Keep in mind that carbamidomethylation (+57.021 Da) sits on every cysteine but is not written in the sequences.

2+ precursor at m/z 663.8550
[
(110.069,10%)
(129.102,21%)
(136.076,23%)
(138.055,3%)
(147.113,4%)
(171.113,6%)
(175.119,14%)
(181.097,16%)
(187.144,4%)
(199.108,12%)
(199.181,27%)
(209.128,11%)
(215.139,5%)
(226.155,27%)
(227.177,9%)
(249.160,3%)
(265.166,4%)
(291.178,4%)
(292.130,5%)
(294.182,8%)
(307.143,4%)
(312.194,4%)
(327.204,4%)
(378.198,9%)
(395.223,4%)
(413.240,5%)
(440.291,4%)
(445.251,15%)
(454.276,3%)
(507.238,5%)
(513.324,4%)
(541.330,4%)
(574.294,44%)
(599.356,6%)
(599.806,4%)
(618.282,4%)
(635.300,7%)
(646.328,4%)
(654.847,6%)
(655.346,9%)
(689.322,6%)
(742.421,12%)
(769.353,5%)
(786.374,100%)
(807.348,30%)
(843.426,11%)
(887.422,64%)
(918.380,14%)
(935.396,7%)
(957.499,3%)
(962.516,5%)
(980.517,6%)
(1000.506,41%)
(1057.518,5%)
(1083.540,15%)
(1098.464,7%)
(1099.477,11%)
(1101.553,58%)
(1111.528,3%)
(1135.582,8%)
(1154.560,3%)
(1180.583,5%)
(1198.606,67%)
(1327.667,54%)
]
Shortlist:
1) KPTITPDEGNVR	0.99
Mods: none; Elemental formula: C56H95N17O20; Calculated mass: 1325.6939 Da; Precursor mass error: +1.1 ppm; Share of listed intensity explained: 62%; Cleavages seen: 9 of 11; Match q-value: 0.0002; Protein match: Solute carrier family 12 member 7 isoform X1 (LOC411113, A0A7M7H2N9); Species: Apis mellifera; Residues the ladder does not order: G9-V11
Fragment matches:
[
(110.069,10%) "unassigned"
(129.102,21%) "unassigned"
(136.076,23%) "unassigned"
(138.055,3%) "unassigned"
(147.113,4%) "unassigned"
(171.113,6%) "PT-CO internal"
(175.119,14%) "y1"
(181.097,16%) "PT-H2O internal"
(187.144,4%) "TI-CO internal"
(199.108,12%) "PT internal"
(199.181,27%) "unassigned"
(209.128,11%) "b2-NH3"
(215.139,5%) "TI internal"
(226.155,27%) "b2"
(227.177,9%) "unassigned"
(249.160,3%) "unassigned"
(265.166,4%) "unassigned"
(291.178,4%) "unassigned"
(292.130,5%) "unassigned"
(294.182,8%) "PTI-H2O internal"
(307.143,4%) "unassigned"
(312.194,4%) "PTI internal"
(327.204,4%) "b3"
(378.198,9%) "unassigned"
(395.223,4%) "unassigned"
(413.240,5%) "PTIT internal"
(440.291,4%) "b4"
(445.251,15%) "y4"
(454.276,3%) "unassigned"
(507.238,5%) "unassigned"
(513.324,4%) "unassigned"
(541.330,4%) "b5"
(574.294,44%) "y5"
(599.356,6%) "unassigned"
(599.806,4%) "y11 2+"
(618.282,4%) "unassigned"
(635.300,7%) "unassigned"
(646.328,4%) "unassigned"
(654.847,6%) "precursor-H2O 2+"
(655.346,9%) "precursor-NH3 2+"
(689.322,6%) "y6"
(742.421,12%) "unassigned"
(769.353,5%) "y7-NH3"
(786.374,100%) "y7"
(807.348,30%) "unassigned"
(843.426,11%) "unassigned"
(887.422,64%) "y8"
(918.380,14%) "unassigned"
(935.396,7%) "unassigned"
(957.499,3%) "unassigned"
(962.516,5%) "unassigned"
(980.517,6%) "unassigned"
(1000.506,41%) "y9"
(1057.518,5%) "unassigned"
(1083.540,15%) "y10-H2O"
(1098.464,7%) "unassigned"
(1099.477,11%) "unassigned"
(1101.553,58%) "y10"
(1111.528,3%) "unassigned"
(1135.582,8%) "unassigned"
(1154.560,3%) "unassigned"
(1180.583,5%) "unassigned"
(1198.606,67%) "y11"
(1327.667,54%) "unassigned"
]
Further peaks fit a co-eluting peptide: IIYQGDQESSGK/2 at m/z 662.82, with y1 147.113 | b2 227.177 | y4 378.198 | y5 507.238 | y6 635.300 | y8 807.348 | y10 1098.464

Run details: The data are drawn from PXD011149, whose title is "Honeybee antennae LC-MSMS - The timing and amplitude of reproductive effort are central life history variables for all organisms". This one is from Apis mellifera. The study asks why honey bees selected for royal jelly production raise far more queens, focusing on sensory differences in nurse bees. Antennal proteomes of nurse bees from unselected Italian bees and royal jelly bees (3 colonies each) were compared by label-free quantification. The peptides result from digestion with trypsin. The data come from Q Exactive.